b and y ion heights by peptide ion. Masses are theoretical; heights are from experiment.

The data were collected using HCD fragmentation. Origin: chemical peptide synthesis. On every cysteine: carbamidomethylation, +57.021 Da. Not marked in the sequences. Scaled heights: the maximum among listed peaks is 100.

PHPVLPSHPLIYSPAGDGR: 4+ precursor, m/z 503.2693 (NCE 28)
[175.119, 2] (y1);
[232.140, 39] (y2);
[235.119, 100] (b2);
[286.643, 73] (y6++);
[330.159, 6] (y7++);
[332.172, 1] (b3);
[347.167, 4] (y3);
[404.189, 58] (y4);
[431.240, 3] (b4);
[433.238, 4] (b8++);
[475.226, 54] (y5);
[481.764, 2] (b9++);
[538.306, 19] (b10++);
[544.324, 5] (b5);
[572.279, 55] (y6);
[592.653, 1] (y17+++);
[594.848, 36] (b11++);
[641.831, 1] (y12++);
[659.311, 7] (y7);
[676.380, 18] (b12++);
[719.896, 17] (b13++);
[728.409, 1] (b7);
[733.873, 3] (y14++);
[790.415, 2] (y15++);
[839.949, 1] (y16++);
[865.468, 6] (b8);
[935.458, 2] (y9);
[1145.595, 2] (y11);
[1188.689, 4] (b11)

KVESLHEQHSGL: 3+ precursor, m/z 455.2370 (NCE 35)
[132.102, 69] (y1);
[189.123, 70] (y2);
[228.171, 10] (b2);
[276.155, 42] (y3);
[347.698, 20] (b6++);
[357.213, 7] (b3);
[404.191, 73] (y7++);
[412.219, 20] (b7++);
[413.214, 48] (y4);
[444.245, 13] (b4);
[460.733, 14] (y8++);
[476.248, 18] (b8++);
[504.249, 49] (y9++);
[541.273, 18] (y5);
[544.778, 37] (b9++);
[557.329, 31] (b5);
[568.770, 76] (y10++);
[588.294, 7] (b10++);
[616.805, 12] (b11++);
[618.304, 100] (y11++);
[670.315, 47] (y6);
[694.388, 8] (b6);
[807.374, 55] (y7);
[920.458, 9] (y8);
[951.489, 24] (b8);
[1007.490, 23] (y9)

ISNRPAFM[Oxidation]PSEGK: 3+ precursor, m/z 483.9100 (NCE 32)
[147.113, 7] (y1);
[201.123, 7] (b2);
[204.134, 29] (y2);
[259.134, 5] (y5++);
[315.166, 8] (b3);
[320.182, 1] (b6++);
[332.652, 1] (y6++);
[333.177, 8] (y3);
[393.716, 4] (b7++);
[420.209, 8] (y4);
[467.234, 3] (b8++);
[471.267, 3] (b4);
[490.231, 2] (y9++);
[517.262, 49] (y5);
[568.282, 3] (y10++);
[625.303, 22] (y11++);
[639.357, 8] (b6);
[664.297, 5] (y6);
[668.819, 100] (y12++);
[786.426, 15] (b7);
[811.365, 1] (y7);
[882.403, 1] (y8);
[933.461, 2] (b8);
[979.455, 6] (y9)

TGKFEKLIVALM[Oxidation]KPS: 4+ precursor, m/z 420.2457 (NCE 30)
[106.050, 68] (y1);
[159.076, 33] (b2);
[203.103, 45] (y2);
[239.620, 4] (y4++);
[287.171, 12] (b3);
[296.162, 24] (y5++);
[331.198, 53] (y3);
[331.681, 3] (y6++);
[402.734, 22] (b7++);
[434.240, 8] (b4);
[459.276, 37] (b8++);
[478.233, 100] (y4);
[508.811, 24] (b9++);
[544.329, 22] (b10++);
[558.346, 5] (y10++);
[563.282, 24] (b5);
[591.317, 38] (y5);
[662.354, 22] (y6);
[691.377, 10] (b6);
[804.461, 18] (b7);
[917.545, 5] (b8)

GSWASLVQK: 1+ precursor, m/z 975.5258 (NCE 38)
[147.113, 39] (y1);
[275.171, 68] (y2);
[331.140, 100] (b3);
[374.240, 77] (y3);
[402.177, 53] (b4);
[487.324, 33] (y4);
[489.209, 46] (b5);
[602.293, 14] (b6);
[645.393, 9] (y6)